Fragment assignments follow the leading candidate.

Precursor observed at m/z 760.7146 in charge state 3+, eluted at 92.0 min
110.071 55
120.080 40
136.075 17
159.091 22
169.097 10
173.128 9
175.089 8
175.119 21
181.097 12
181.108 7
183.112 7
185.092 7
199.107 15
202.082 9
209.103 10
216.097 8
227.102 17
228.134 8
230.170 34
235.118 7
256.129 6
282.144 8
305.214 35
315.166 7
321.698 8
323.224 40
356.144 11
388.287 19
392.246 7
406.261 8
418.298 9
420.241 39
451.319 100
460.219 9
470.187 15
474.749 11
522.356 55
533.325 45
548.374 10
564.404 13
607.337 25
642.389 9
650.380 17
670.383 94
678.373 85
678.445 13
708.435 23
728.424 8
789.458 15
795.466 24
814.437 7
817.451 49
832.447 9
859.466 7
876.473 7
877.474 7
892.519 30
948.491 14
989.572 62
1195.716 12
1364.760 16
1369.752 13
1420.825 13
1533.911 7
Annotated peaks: y1 +K(tmtpro) (451.319), y2 +A (522.356), y3 +W (708.435), y4 +S (795.466), y5 +P (892.519), y6 +P (989.572), a2 (175.089), internal GTP (256.129), internal PPS (282.144), internal SNI (315.166), internal PEE (356.144), internal PEEN (470.187), immonium F (120.080), immonium W (159.091), intact tag (305.214)
Plausible peptides:
* MASNIFGTPEENPPSWAK(tmtpro), highly likely
Mods: a TMTpro tag on K18; Formula: C96[13C]7H155N23[15N]2O31S; Intensity explained: 33%; Cleavages seen: 6 of 17; Protein match: Jupiter microtubule associated homolog 1 (Jpt1, P97825); Precursor neutral mass: 2279.122 Da; Order not shown by the fragments: M1-N12

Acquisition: The sample originates from Mus musculus. Experimental condition: material: chondrocytes; extract: total protein (unenriched); fraction: 01. Protease for the digest: trypsin. The instrument used was Orbitrap Fusion Lumos.